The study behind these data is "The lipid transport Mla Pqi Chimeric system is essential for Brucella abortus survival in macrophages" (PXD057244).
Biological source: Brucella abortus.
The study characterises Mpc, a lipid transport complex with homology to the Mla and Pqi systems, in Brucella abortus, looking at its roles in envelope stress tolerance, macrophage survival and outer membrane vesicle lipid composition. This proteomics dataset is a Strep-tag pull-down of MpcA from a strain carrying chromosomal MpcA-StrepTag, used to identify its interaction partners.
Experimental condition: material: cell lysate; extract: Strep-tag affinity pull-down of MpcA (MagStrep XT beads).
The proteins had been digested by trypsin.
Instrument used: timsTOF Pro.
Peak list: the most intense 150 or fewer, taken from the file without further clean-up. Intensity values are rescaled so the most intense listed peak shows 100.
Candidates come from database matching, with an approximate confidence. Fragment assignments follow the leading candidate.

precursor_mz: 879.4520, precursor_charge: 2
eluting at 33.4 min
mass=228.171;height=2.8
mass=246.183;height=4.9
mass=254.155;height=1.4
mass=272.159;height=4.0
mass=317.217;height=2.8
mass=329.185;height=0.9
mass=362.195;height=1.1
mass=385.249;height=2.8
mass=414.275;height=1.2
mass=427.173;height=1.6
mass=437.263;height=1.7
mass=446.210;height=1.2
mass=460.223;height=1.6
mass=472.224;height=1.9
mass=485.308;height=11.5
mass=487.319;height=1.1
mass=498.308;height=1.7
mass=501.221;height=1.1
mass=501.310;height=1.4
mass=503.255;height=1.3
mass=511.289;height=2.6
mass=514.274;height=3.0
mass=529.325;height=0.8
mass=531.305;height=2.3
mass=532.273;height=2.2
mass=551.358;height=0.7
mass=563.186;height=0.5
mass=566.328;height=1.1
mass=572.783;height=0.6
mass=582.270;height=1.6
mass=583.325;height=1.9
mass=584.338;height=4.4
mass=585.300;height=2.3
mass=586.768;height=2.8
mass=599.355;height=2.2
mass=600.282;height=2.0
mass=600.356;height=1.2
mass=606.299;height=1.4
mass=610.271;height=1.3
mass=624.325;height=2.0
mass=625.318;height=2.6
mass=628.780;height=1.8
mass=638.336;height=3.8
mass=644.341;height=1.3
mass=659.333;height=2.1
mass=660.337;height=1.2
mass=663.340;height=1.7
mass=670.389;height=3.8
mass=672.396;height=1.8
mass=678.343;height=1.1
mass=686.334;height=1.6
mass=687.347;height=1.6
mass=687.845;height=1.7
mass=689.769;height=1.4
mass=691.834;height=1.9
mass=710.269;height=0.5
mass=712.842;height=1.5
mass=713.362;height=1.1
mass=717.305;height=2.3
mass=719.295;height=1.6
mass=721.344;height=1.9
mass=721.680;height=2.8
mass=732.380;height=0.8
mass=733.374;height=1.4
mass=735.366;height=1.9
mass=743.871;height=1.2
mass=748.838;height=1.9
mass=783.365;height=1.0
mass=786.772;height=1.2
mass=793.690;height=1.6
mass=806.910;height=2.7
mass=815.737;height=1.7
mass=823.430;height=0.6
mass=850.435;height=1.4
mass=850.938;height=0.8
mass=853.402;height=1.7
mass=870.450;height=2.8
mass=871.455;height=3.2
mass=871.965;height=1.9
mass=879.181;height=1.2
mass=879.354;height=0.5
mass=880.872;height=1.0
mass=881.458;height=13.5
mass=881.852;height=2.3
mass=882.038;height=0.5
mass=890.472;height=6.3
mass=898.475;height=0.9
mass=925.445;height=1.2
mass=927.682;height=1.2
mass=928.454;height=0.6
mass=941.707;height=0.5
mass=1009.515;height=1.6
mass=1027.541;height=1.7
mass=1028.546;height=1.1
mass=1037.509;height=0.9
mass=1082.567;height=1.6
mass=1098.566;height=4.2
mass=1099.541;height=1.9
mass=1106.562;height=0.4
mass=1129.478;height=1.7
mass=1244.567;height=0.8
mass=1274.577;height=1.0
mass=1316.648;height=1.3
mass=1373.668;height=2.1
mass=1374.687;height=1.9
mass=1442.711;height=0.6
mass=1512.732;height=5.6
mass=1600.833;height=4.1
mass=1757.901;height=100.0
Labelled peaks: 246.183 -> y2+ +VK | 317.217 -> y3+ +A | 485.308 -> y5+ +PA | 599.355 -> y6+ +N | 670.389 -> y7+ +A | 890.472 -> y9+ +GY | 1027.541 -> y10+ +H | 514.274 -> y10++ | 1098.566 -> y11+ +A | 1316.648 -> y13+ +SM | 1373.668 -> y14+ +G | 687.347 -> y14++ | 743.871 -> y15++ +L | 272.159 -> b3+ +GTL | 385.249 -> b4+ +L | 925.445 -> b10+ | 721.344 -> b15++ | 1512.732 -> b16+ +A | 228.171 -> y2-H2O+ | 678.343 -> y14-H2O++ | 735.366 -> y15-NH3++ | 254.155 -> b3-H2O+ | 511.289 -> b6-H2O+ | 713.362 -> b8-H2O+ | 850.435 -> b9-H2O+ | 628.780 -> b13-NH3++ | 712.842 -> b15-NH3++ | 870.450 -> prec-H2O++ | 1757.901 -> prec+ | 600.356 -> y6+ isotope | 687.845 -> y14++ isotope | 1028.546 -> y10+ isotope
Ranking:
1. GTLLGSMAHGYANPAAVK, secure, 99%
Mods: none
Theoretical neutral mass: 1756.8930 Da
Mass error: -2.0 ppm
Backbone bonds with an ion: 12 of 17
Protein match: Probable sugar-binding periplasmic protein (BruAb2_0537, O06875)
Location: 372-389
Organism: Brucella abortus